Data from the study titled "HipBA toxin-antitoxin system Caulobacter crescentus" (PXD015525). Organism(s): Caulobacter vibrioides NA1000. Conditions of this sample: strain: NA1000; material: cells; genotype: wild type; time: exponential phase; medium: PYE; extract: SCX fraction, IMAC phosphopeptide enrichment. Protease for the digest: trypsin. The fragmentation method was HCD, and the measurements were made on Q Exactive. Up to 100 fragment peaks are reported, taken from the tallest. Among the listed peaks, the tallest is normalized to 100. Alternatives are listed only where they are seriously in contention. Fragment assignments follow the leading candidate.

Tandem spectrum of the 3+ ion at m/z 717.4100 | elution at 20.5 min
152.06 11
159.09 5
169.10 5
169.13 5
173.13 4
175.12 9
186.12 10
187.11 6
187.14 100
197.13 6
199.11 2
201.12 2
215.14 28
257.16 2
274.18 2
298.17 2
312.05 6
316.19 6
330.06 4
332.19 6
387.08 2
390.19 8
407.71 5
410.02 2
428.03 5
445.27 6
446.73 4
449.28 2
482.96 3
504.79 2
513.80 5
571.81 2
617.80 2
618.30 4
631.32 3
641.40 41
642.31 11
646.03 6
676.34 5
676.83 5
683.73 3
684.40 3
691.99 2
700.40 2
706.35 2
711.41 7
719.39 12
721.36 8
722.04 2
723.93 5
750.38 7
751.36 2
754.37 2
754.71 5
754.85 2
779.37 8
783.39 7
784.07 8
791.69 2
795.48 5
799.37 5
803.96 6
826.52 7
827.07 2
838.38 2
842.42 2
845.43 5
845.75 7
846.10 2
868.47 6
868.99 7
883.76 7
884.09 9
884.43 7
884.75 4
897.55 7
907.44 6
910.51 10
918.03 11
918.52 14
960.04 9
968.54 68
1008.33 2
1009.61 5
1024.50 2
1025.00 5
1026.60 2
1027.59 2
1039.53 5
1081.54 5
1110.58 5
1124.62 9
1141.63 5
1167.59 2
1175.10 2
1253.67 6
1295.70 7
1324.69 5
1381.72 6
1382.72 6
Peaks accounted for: 332.19: y3 +GQK, 445.27: y4 +L, 641.40: y6 +PV, 826.52: y8 +GK, 897.55: y9 +A, 449.28: y9(2+), 1026.60: y10 +E, 513.80: y10(2+), 1141.63: y11 +D, 803.96: y15(2+), 918.03: y17(2+) +VE, 968.54: y18(2+) +T, 646.03: y18(3+), 683.73: y19(3+) +I, 215.14: b2 +TI, 316.19: b3 +T, 700.40: b6 +VER, 1009.61: b9 +PLV, 1124.62: b10 +D, 1253.67: b11 +E, 1324.69: b12 +A, 1381.72: b13 +G, 257.16: y2-18, 504.79: y10-18(2+), 960.04: y18-17(2+), 197.13: b2-18, 298.17: b3-18, 187.14: a2, 711.41: p-18(3+), 173.13: internal TV-28, 186.12: internal GK, 201.12: internal TV, 1382.72: b13 iso1
Potential peptides: {"TITVERPLVDEAGKPVLGQK": 0.99}
PTMs: none
Chemical formula: C95H164N26O30
Calculated monoisotopic mass: 2149.2107 Da
Bond coverage: 13 of 19
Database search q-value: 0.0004
Protein: site-specific DNA-methyltransferase (adenine-specific) (CCNA_00656, A0A0H3C6A9)
Position in protein: 501-520
Organism: Caulobacter vibrioides
Observed mass: 2149.208 Da